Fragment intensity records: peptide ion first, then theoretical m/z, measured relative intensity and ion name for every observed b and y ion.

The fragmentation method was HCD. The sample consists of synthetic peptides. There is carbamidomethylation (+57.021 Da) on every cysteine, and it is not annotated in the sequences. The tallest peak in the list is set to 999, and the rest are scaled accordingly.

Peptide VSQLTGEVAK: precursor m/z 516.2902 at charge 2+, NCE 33
147.113 200 y1
187.108 180 b2
218.150 290 y2
302.669 70 y6(2+)
315.166 90 b3
317.218 250 y3
423.240 10 y8(2+)
428.250 50 b4
446.261 90 y4
466.756 10 y9(2+)
503.282 500 y5
586.320 50 b6
604.330 999 y6
715.362 30 b7
717.414 839 y7
845.473 180 y8
885.468 10 b9
932.505 360 y9

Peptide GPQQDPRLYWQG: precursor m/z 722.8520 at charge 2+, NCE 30
155.081 150 b2
204.098 170 y2
283.140 120 b3
390.177 90 y3
411.199 90 b4
526.226 210 b5
528.267 40 b9(2+)
621.307 80 b10(2+)
685.336 130 b11(2+)
694.341 70 y11(2+)
779.379 30 b7
822.426 20 y6
892.464 70 b8
919.478 999 y7
1034.505 130 y8
1055.527 240 b9
1162.564 170 y9
1241.606 200 b10
1290.623 70 y10

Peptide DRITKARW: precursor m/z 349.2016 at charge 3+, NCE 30
205.097 30 y1
243.637 20 b4(2+)
272.135 529 b2
280.669 30 y4(2+)
331.193 20 y5(2+)
343.203 110 b6(2+)
361.198 130 y2
385.219 220 b3
421.254 50 b7(2+)
432.235 999 y3
486.267 210 b4
560.330 300 y4
614.362 30 b5
661.378 60 y5

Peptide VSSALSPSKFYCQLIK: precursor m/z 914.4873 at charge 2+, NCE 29
147.113 200 y1
260.197 200 y2
345.177 120 b4
458.261 130 b5
545.293 80 b6
642.346 200 b7
661.370 70 y5
685.860 220 y11(2+)
728.350 140 b13(2+)
742.403 120 y12(2+)
777.921 120 y13(2+)
784.893 100 b14(2+)
821.437 200 y14(2+)
824.433 120 y6
864.953 180 y15(2+)
971.502 130 y7
1004.541 80 b10
1099.597 60 y8
1167.604 50 b11
1186.629 50 y9
1283.682 999 y10
1370.714 500 y11
1455.694 40 b13
1483.798 150 y12
1568.778 100 b14
1681.862 60 b15

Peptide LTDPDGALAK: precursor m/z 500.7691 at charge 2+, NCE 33
147.113 100 y1
215.139 190 b2
218.150 70 y2
330.166 40 b3
331.234 110 y3
336.190 230 y7(2+)
393.703 30 y8(2+)
402.271 30 y4
459.293 240 y5
574.320 120 y6
670.304 40 b7
671.372 999 y7
786.399 380 y8
887.447 220 y9

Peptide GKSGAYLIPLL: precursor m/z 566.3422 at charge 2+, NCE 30
132.102 220 y1
186.124 50 b2
245.186 160 y2
339.184 20 b7(2+)
342.239 999 y3
395.727 30 b8(2+)
401.214 50 b5
444.253 100 b9(2+)
455.323 40 y4
564.278 120 b6
677.362 310 b7
790.446 819 b8
887.499 70 b9
1000.583 120 b10

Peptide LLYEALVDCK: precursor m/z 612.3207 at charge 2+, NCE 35
147.113 80 y1
227.175 599 b2
307.143 999 y2
390.239 60 b3
422.170 699 y3
499.237 10 y8(2+)
519.281 20 b4
521.239 490 y4
590.318 40 b5
634.323 390 y5
705.360 759 y6
834.403 450 y7
997.466 949 y8
1110.550 140 y9

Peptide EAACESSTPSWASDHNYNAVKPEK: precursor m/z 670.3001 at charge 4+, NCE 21
201.087 147 b2
272.124 88 b3
373.208 29 y3
432.155 59 b4
561.197 59 b5
614.964 999 y16(3+)
648.646 294 y17(3+)
677.657 264 y18(3+)
701.341 176 y12(2+)
706.668 617 y19(3+)
736.860 206 y13(2+)
749.682 353 y20(3+)
803.026 294 y21(3+)
826.705 118 y22(3+)
829.900 88 y14(2+)
836.309 59 b8
873.416 59 y15(2+)
921.942 470 y16(2+)
972.466 29 y17(2+)
1015.982 29 y18(2+)
1059.498 29 y19(2+)